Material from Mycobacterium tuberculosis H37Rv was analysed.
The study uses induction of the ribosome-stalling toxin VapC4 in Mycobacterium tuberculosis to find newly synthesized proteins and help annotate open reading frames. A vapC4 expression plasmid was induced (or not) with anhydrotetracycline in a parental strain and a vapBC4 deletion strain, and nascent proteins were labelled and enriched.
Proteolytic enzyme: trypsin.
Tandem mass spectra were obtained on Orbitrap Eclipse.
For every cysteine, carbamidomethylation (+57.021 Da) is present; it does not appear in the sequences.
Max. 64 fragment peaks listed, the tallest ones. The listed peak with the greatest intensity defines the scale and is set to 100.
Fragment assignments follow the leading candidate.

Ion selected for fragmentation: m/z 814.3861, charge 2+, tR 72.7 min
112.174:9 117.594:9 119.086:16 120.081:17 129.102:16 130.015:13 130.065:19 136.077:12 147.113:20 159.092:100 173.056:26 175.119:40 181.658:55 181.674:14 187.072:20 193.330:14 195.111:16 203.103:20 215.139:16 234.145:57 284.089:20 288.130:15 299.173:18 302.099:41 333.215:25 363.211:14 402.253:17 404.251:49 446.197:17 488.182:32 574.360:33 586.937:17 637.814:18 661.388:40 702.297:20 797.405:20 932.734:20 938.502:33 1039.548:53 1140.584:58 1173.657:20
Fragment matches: y1-H2O+ at 129.102, imm(Y) at 136.077, y1+ at 147.113, imm(W) at 159.092, b2+ at 173.056, int. GE at 187.072, int. TT at 203.103, y2+ at 234.145, b3-H2O+ at 284.089, b3+ at 302.099, y3+ at 333.215, y4+ at 404.251, b4+ at 488.182, y6+ at 574.360, y7+ at 661.388, y9+ at 938.502, y10+ at 1039.548, y11+ at 1140.584
Proposed sequence: DGEWTTNYSGIAVSK
How sure: confident
Modified residues: none
Calculated monoisotopic mass: 1626.7526 Da
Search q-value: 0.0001
Source protein: Conserved protein (Rv1754c, O06790)
Location: 361-375
Taxon: Mycobacterium tuberculosis
Neutral mass: 1626.758 Da
Order not shown by the fragments: D1-G2, N7-Y8, G10-I11